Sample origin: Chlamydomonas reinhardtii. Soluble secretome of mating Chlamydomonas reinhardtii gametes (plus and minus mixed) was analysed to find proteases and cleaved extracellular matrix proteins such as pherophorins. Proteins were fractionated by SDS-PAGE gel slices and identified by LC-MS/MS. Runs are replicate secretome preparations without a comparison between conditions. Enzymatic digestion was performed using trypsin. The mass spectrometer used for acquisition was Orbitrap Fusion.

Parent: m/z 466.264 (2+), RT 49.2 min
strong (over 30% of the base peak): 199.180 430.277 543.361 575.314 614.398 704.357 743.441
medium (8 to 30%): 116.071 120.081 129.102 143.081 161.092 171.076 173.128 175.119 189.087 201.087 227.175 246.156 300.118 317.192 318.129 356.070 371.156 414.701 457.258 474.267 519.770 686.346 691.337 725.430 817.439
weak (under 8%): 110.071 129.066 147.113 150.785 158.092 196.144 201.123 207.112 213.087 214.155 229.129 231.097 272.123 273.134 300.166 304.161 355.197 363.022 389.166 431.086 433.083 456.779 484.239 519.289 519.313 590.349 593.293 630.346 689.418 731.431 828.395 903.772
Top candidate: STEALLAAR, 0.99
Explained intensity: 48%
Bond coverage: 7 of 8
Source protein: SAM domain-containing protein (CHLRE_10g419950v5, A0A2K3D937)
Neutral mass: 930.513 Da
Stretches of unproven order: S1-T2
Assignments:
143.081  AA internal
158.092  y1-NH3
161.092  a2
171.076  b2-H2O
175.119  y1
189.087  b2
201.087  EA internal
213.087  TE-H2O internal
229.129  y2-NH3
231.097  TE internal
246.156  y2
300.118  b3-H2O
300.166  y3-NH3
317.192  y3
318.129  b3
371.156  b4-H2O
389.166  b4
430.277  y4
457.258  prec-H2O^2+
484.239  b5-H2O
543.361  y5
614.398  y6
725.430  y7-H2O
743.441  y7
Likely also present: LLETGIER (2+, m/z 465.77): b2 227.175, y2 304.161, y4 474.267, y5 575.314, y6 704.357, y7 817.439